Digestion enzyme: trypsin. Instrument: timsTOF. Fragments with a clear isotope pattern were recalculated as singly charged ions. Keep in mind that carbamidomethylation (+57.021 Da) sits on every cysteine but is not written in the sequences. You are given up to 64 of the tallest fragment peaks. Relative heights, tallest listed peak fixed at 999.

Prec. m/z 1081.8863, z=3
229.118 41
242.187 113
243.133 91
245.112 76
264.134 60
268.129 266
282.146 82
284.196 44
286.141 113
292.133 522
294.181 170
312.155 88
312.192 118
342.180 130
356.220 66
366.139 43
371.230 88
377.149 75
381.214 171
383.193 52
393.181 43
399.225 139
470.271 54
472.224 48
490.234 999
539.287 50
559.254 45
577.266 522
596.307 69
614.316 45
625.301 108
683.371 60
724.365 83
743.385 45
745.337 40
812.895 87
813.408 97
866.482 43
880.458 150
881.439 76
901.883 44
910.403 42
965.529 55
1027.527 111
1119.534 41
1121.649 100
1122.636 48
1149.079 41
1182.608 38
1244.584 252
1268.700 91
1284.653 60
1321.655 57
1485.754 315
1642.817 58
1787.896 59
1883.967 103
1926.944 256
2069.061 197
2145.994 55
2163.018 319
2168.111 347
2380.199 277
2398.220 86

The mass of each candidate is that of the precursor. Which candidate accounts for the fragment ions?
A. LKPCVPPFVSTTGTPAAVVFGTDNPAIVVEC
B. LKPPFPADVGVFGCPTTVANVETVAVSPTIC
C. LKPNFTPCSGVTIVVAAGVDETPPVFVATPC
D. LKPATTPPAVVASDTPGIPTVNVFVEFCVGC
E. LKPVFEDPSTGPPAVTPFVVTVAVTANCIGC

B

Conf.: high, 99%
Marked peaks:
mz,ion
229.12,VE internal
242.19,b2
286.14,ADV internal
292.13,y2
294.18,PTI-H2O internal
312.19,PTI internal
342.18,PPF internal
371.23,TVAV internal
383.19,PADV internal
393.18,y3
399.23,PTTV internal
472.22,y4-H2O
490.23,y4
539.29,PADVGV internal
559.25,y5-H2O
577.27,y5
625.30,PPFPAD internal
743.39,b14++
866.48,b8
965.53,b9
1121.65,b11
1149.08,b22++
1268.70,b12
1284.65,b25++
1485.75,b14
1883.97,b18
2069.06,b20
2168.11,b21
2380.20,b23-H2O
2398.22,b23